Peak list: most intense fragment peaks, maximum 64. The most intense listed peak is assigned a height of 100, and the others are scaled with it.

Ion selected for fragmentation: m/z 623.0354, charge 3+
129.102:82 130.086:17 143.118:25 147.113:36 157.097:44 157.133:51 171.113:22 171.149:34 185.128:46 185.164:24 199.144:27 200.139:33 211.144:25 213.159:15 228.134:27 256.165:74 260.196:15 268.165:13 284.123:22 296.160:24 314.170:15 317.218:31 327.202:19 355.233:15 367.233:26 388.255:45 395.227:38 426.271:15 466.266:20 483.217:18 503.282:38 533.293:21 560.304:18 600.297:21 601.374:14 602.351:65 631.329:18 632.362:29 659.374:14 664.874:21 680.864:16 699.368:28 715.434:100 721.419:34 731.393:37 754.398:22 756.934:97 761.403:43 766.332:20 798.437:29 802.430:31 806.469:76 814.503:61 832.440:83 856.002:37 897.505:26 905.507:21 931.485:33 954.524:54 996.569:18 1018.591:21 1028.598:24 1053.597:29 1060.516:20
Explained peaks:
m/z 147.113: y1
m/z 260.196: y2
m/z 317.218: y3
m/z 388.255: y4
m/z 503.282: y5
m/z 602.351: y6
m/z 715.434: y7
m/z 814.503: y8
m/z 1028.598: y10
m/z 664.874: y12^2
m/z 721.419: y13^2
m/z 756.934: y14^2
m/z 806.469: y15^2
m/z 856.002: y16^2
m/z 157.097: b2
m/z 256.165: b3
m/z 355.233: b4
m/z 426.271: b5
m/z 954.524: b9
m/z 1053.597: b10
m/z 130.086: y1-17
m/z 129.102: a2
m/z 143.118: int VA-28
m/z 157.133: int AI-28
m/z 171.113: int VA
m/z 171.149: int VV-28
m/z 185.128: int AI
m/z 185.164: int VL-28
m/z 199.144: int VV
m/z 213.159: int VL
m/z 314.170: int DVV
Shortlist:
  GVVVAIDK[+57.0215]DVVLVDAGLK, 0.45
  GVVVAID[+57.0215]KDVVLVDAGLK, 0.30
Measured neutral mass: 1866.084 Da

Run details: Sample conditions: method: data-dependent acquisition. Protein digestion was performed with trypsin. Tandem mass spectra were obtained by HCD.